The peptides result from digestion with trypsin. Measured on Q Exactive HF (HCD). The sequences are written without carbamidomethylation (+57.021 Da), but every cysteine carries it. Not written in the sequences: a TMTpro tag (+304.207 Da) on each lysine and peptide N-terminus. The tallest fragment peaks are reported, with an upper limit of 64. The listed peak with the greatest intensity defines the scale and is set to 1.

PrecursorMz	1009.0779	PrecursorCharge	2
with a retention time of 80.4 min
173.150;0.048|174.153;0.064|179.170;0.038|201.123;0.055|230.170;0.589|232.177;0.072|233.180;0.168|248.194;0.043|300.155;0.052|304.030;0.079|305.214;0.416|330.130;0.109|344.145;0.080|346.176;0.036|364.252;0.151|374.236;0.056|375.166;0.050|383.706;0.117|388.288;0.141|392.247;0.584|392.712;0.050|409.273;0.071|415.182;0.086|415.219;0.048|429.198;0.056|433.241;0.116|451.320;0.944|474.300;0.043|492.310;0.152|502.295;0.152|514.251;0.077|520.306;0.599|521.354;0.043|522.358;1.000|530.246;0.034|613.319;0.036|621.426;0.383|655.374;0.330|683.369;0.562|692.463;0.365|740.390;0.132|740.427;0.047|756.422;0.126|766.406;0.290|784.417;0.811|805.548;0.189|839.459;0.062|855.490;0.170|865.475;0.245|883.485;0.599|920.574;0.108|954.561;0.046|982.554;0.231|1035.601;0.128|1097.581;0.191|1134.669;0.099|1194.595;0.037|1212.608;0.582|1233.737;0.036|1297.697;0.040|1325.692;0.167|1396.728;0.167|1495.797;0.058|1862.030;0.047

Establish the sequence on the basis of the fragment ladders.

At charge 2+, a precursor m/z of 1009.0779 gives a neutral mass of 2016.141 Da.

y ions read from the C-terminal end; the starting point is water plus a proton (19.018):
y1 451.320: +432.302 = K(+304.21)
y2 522.358: +71.038 = A
y3 621.426: +99.068 = V
y4 692.463: +71.037 = A
y5 805.548: +113.085 = L/I
y6 920.574: +115.026 = D
y7 1035.601: +115.027 = D
y8 1134.669: +99.068 = V
y9 1233.737: +99.068 = V
The gap from the last y ion to the whole peptide (MH+) is 783.41, which corresponds to unidentified residues

b-ion ladder, read starting at the N-terminus, from a single proton (1.007):
b1 392.247: +391.240 = S with the terminal +304.21
b2 520.306: +128.059 = Q
b3 683.369: +163.063 = Y
b4 784.417: +101.048 = T
b5 883.485: +99.068 = V
b6 982.554: +99.069 = V
b7 1097.581: +115.027 = D
b8 1212.608: +115.027 = D
b9 1325.692: +113.084 = L/I
b10 1396.728: +71.036 = A
b11 1495.797: +99.069 = V
MH+ less water exceeds the last b ion by 503.34, corresponding to a gap (could be A + K(+304.21), in either order)

The matched sequence, SQYTVVDDIAVAK, has a theoretical mass of 2016.139 Da. The masses do not tell L from I, so that choice is not read from the ladders.

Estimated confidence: near certain
Labelled peaks: 201.123: int(TV) | 300.155: int(DIA) | 305.214: cleaved tag | 330.130: int(VDD) | 344.145: int(DDI) | 364.252: a1 | 392.247: b1 | 415.182: int(DDIA) | 415.219: int(TVVD) | 429.198: int(VVDD) | 451.320: y1 | 492.310: a2 | 502.295: b2-H2O | 520.306: b2 | 522.358: y2 | 621.426: y3 | 655.374: a3 | 683.369: b3 | 692.463: y4 | 740.427: y11-H2O++ | 756.422: a4 | 766.406: b4-H2O | 784.417: b4 | 805.548: y5 | 855.490: a5 | 865.475: b5-H2O | 883.485: b5 | 920.574: y6 | 954.561: a6 | 982.554: b6 | 1035.601: y7 | 1097.581: b7 | 1134.669: y8 | 1194.595: b8-H2O | 1212.608: b8 | 1233.737: y9 | 1297.697: a9 | 1325.692: b9 | 1396.728: b10 | 1495.797: b11